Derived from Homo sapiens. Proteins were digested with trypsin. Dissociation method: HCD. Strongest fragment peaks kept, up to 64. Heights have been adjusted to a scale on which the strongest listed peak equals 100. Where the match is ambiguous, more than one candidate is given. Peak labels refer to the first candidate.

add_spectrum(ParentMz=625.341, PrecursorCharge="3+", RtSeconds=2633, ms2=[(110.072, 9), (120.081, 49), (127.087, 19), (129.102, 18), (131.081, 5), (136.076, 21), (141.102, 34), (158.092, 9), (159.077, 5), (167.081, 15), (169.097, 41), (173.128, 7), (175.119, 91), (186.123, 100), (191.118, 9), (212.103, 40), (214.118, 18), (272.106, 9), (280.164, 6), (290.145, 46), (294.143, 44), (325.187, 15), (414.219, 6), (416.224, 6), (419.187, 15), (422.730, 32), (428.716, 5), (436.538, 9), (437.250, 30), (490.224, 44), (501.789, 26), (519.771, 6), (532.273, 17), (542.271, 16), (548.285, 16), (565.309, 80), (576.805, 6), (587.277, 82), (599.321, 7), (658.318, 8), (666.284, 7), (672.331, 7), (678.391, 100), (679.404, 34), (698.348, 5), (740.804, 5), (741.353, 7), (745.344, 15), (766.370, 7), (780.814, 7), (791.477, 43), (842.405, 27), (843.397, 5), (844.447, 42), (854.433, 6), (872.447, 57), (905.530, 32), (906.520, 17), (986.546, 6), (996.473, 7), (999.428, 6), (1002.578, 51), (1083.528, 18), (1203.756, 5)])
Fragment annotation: 136.076 immonium Y, 158.092 y1-17, 175.119 y1, 325.187 int LPN, 437.250 y3, 501.789 y8^2+, 542.271 b9^2+, 548.285 y4-17, 565.309 y4, 672.331 b5, 678.391 y5, 741.353 b6-18, 791.477 y6, 844.447 a7, 854.433 b7-18, 872.447 b7, 1002.578 y8
First choice: KEREESLPNLLQYVR
Chance of being right: 99%
Modifications: none | Elemental formula: C82H136N24O26 | Intensity explained: 40% | Organism: Homo sapiens